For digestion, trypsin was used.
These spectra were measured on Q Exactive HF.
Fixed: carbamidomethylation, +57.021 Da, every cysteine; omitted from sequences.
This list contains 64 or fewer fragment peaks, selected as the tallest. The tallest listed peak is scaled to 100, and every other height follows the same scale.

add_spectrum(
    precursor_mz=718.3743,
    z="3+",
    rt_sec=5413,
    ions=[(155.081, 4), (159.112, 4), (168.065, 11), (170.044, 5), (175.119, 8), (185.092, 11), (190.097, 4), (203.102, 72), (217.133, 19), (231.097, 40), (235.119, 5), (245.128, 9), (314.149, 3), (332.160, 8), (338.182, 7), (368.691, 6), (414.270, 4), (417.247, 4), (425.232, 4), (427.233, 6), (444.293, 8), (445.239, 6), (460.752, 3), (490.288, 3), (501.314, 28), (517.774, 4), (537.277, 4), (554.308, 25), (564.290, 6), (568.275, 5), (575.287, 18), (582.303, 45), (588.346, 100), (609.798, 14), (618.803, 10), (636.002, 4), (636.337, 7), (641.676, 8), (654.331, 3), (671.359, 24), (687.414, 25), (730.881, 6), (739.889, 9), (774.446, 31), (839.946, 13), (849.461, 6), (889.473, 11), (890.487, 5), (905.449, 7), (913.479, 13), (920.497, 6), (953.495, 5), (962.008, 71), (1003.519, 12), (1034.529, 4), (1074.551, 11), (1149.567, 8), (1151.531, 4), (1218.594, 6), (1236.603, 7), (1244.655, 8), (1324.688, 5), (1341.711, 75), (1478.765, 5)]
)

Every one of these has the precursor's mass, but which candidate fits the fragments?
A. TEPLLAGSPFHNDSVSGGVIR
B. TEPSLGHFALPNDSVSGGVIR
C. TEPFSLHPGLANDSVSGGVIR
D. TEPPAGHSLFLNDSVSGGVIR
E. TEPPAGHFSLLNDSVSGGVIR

C, TEPFSLHPGLANDSVSGGVIR.

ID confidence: 99%
Fragment assignments: 155.081 [internal PG] | 175.119 [y1] | 203.102 [a2] | 217.133 [internal PF-CO] | 231.097 [b2] | 235.119 [internal HP] | 245.128 [internal PF] | 314.149 [internal PFS-H2O] | 332.160 [internal PFS] | 338.182 [internal SLH] | 444.293 [y4] | 445.239 [y9(2+)] | 501.314 [y5] | 568.275 [internal PGLAND] | 582.303 [internal PFSLH] | 588.346 [y6] | 641.676 [y19(3+)] | 671.359 [y14(2+)] | 687.414 [y7] | 730.881 [y15-H2O(2+)] | 739.889 [y15(2+)] | 774.446 [y8] | 839.946 [y17(2+)] | 889.473 [y9] | 913.479 [y18(2+)] | 953.495 [y19-NH3(2+)] | 962.008 [y19(2+)] | 1003.519 [y10] | 1074.551 [y11] | 1244.655 [y13] | 1324.688 [y14-NH3] | 1341.711 [y14] | 1478.765 [y15]